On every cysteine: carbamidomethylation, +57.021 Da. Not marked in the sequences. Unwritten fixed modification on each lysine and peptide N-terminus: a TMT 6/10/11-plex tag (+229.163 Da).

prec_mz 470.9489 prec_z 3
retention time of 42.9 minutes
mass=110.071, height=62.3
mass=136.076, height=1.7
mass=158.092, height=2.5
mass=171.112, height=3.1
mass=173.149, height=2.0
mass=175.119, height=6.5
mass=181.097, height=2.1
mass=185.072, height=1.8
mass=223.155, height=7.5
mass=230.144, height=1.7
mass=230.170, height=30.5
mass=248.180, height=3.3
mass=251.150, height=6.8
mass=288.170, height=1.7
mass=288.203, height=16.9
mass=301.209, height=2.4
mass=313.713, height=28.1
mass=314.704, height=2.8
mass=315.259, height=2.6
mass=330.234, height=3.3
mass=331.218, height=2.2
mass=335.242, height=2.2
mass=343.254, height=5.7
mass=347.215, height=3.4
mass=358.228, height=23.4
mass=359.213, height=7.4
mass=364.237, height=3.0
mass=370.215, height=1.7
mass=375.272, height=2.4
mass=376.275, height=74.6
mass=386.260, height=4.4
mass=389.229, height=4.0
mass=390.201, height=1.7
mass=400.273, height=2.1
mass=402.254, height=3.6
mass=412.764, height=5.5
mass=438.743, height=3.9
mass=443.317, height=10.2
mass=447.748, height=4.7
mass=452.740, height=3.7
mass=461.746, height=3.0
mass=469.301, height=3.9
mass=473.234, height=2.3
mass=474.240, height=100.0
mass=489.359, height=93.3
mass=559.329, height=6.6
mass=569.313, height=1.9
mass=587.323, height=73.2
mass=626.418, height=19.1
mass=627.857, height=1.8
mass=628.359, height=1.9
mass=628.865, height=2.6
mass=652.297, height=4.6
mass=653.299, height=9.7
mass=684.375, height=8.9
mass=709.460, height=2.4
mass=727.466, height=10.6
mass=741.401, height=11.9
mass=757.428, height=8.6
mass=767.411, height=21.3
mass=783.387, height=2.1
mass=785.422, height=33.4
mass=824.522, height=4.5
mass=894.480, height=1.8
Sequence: EDLPTHLK
Chance of being right: 99%
Formula: C58[13C]8H109N13[15N]2O18 | Calculated mass: 1409.8284 Da | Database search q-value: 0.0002 | Taxon: Mus musculus | Precursor neutral mass: 1409.825 Da | Order not shown by the fragments: none
Fragment assignments:
mass=110.071, height=62.3 immonium H
mass=136.076, height=1.7 unassigned
mass=158.092, height=2.5 unassigned
mass=171.112, height=3.1 unassigned
mass=173.149, height=2.0 unassigned
mass=175.119, height=6.5 unassigned
mass=181.097, height=2.1 unassigned
mass=185.072, height=1.8 unassigned
mass=223.155, height=7.5 int HL-28
mass=230.144, height=1.7 unassigned
mass=230.170, height=30.5 tag ion
mass=248.180, height=3.3 unassigned
mass=251.150, height=6.8 int HL
mass=288.170, height=1.7 unassigned
mass=288.203, height=16.9 unassigned
mass=301.209, height=2.4 unassigned
mass=313.713, height=28.1 y3^2
mass=314.704, height=2.8 unassigned
mass=315.259, height=2.6 unassigned
mass=330.234, height=3.3 unassigned
mass=331.218, height=2.2 a1
mass=335.242, height=2.2 unassigned
mass=343.254, height=5.7 unassigned
mass=347.215, height=3.4 unassigned
mass=358.228, height=23.4 unassigned
mass=359.213, height=7.4 b1
mass=364.237, height=3.0 y4^2
mass=370.215, height=1.7 unassigned
mass=375.272, height=2.4 unassigned
mass=376.275, height=74.6 y1
mass=386.260, height=4.4 unassigned
mass=389.229, height=4.0 unassigned
mass=390.201, height=1.7 unassigned
mass=400.273, height=2.1 unassigned
mass=402.254, height=3.6 unassigned
mass=412.764, height=5.5 y5^2
mass=438.743, height=3.9 unassigned
mass=443.317, height=10.2 unassigned
mass=447.748, height=4.7 unassigned
mass=452.740, height=3.7 b6-18^2
mass=461.746, height=3.0 b6^2
mass=469.301, height=3.9 y6^2
mass=473.234, height=2.3 unassigned
mass=474.240, height=100.0 b2
mass=489.359, height=93.3 y2
mass=559.329, height=6.6 a3
mass=569.313, height=1.9 b3-18
mass=587.323, height=73.2 b3
mass=626.418, height=19.1 y3
mass=627.857, height=1.8 unassigned
mass=628.359, height=1.9 unassigned
mass=628.865, height=2.6 unassigned
mass=652.297, height=4.6 unassigned
mass=653.299, height=9.7 unassigned
mass=684.375, height=8.9 b4
mass=709.460, height=2.4 y4-18
mass=727.466, height=10.6 y4
mass=741.401, height=11.9 unassigned
mass=757.428, height=8.6 a5
mass=767.411, height=21.3 b5-18
mass=783.387, height=2.1 unassigned
mass=785.422, height=33.4 b5
mass=824.522, height=4.5 y5
mass=894.480, height=1.8 unassigned

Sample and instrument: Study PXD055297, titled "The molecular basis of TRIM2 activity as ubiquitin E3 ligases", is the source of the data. The study covers Homo sapiens and Mus musculus. The sample: method: TMT isobaric labelling, high pH reversed-phase fractionation, nanoLC-MS/MS DDA; fraction: fraction 10. Digestion: trypsin. Note that fragmentation was by HCD.